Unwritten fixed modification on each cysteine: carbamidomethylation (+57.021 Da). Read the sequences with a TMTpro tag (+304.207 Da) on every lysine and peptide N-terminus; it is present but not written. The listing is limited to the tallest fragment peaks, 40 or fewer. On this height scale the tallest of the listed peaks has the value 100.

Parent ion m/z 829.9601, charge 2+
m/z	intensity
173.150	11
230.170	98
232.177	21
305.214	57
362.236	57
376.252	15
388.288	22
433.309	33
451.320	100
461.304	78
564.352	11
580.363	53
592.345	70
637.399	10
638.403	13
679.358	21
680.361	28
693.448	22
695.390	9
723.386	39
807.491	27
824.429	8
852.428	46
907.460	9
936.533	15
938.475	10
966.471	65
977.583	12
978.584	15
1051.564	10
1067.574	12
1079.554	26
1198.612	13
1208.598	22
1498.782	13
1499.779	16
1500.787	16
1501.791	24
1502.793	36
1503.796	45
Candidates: {"GVMMENIEK": "firm"}
Precursor mass error: +1.7 ppm
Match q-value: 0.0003
Stretches of unproven order: none
Ion assignments:
305.214 cleaved tag
362.236 b1
433.309 a2
451.320 y1
461.304 b2
564.352 a3
580.363 y2
592.345 b3
693.448 y3
695.390 a4
723.386 b4
807.491 y4
824.429 a5
852.428 b5
936.533 y5
938.475 a6
966.471 b6
1051.564 a7
1067.574 y6
1079.554 b7
1198.612 y7
1208.598 b8

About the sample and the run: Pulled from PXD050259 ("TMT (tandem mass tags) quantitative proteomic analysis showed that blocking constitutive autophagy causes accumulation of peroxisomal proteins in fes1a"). Organism: Arabidopsis thaliana. Recorded for this sample: material: seedlings; medium: MS solid medium. The proteins had been digested by trypsin. Instrument = Q Exactive HF; fragmentation = HCD.